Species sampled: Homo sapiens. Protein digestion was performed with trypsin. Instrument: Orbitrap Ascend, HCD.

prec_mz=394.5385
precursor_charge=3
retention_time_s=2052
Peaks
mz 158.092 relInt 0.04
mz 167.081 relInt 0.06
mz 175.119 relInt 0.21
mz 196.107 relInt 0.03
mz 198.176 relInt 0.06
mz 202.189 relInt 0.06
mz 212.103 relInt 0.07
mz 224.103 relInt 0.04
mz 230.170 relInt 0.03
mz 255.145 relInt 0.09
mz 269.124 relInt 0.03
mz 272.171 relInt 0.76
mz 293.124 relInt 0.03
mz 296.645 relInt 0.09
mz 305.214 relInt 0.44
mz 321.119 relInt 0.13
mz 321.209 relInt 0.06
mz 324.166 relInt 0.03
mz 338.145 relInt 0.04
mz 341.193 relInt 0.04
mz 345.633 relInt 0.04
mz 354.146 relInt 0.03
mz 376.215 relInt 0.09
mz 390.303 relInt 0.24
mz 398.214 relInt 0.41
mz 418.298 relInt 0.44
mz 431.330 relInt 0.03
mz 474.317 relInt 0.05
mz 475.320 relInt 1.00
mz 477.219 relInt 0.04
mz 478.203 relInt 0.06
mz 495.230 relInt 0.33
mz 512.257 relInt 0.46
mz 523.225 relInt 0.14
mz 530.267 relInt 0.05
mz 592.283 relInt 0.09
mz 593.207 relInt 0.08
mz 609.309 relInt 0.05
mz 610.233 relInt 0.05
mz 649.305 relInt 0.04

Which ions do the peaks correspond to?
158.09	y1-NH3
175.12	y1
212.10	int. PN
255.15	y2-NH3
269.12	int. GPN
272.17	y2
305.21	tag ion
341.19	y3-H3PO4
345.63	y6-NH3²⁺
354.15	y6²⁺
390.30	a1
398.21	y4-H3PO4
418.30	b1
475.32	b2
512.26	y5-H3PO4
593.21	y5-NH3
609.31	y6-H3PO4
610.23	y5

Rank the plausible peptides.
[TMTpro]-LGPNGS[Phospho]PR (prob. 99%)

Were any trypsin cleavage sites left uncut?
No.

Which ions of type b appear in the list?
b1 and b2.

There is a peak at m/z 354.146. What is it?
The peak at m/z 354.146 belongs to y6²⁺, i.e. the last 6 residues (PNGSPR), charge 2+.

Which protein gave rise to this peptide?
Serine/threonine-protein kinase Nek1 (NEK1, Q96PY6), residues 793 to 800.